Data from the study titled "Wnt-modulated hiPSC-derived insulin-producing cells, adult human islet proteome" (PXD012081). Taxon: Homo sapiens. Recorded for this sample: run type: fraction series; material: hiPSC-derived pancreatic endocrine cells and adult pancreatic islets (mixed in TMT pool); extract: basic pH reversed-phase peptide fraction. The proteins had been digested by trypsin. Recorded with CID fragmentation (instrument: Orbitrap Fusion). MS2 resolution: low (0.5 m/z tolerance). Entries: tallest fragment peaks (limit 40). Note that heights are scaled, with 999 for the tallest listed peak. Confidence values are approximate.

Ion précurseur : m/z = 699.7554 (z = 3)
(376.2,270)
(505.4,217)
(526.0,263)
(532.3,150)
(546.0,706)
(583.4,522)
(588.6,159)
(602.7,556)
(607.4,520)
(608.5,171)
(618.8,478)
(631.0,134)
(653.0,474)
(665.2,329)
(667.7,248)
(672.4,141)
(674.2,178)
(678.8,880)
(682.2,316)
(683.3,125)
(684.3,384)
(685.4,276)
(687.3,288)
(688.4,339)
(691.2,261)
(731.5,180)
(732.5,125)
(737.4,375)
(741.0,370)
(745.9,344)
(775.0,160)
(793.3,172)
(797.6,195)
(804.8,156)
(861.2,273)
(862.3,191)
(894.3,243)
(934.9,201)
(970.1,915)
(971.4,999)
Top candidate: (+229.16)-FLNK(+229.16)EITSVGSSK(+229.16) [99%]
Modified residues: a TMT 6/10/11-plex tag on the N-terminus, a TMT 6/10/11-plex tag on K4 and a TMT 6/10/11-plex tag on K13; Chemical formula: C86[13C]12H164N19[15N]3O27; Theoretical neutral mass: 2096.2450 Da; Error: -0.3 ppm; Intensity explained: 29%; Bonds covered: 7 of 12; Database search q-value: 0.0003; Source protein: Translation initiation factor eIF2B subunit delta (EIF2B4, Q9UI10); Position in protein: 279-291; Protein's organism: Homo sapiens; Observed mass: 2096.244 Da
Explained peaks:
y1+: 376.2
y3-H2O+: 532.3
b5++: 546.0
b6++: 602.7
y4+: 607.4
y4+ 13C: 608.5
b7++: 653.0
b9++: 745.9
y6+: 793.3
y11++: 804.8
y12++: 861.2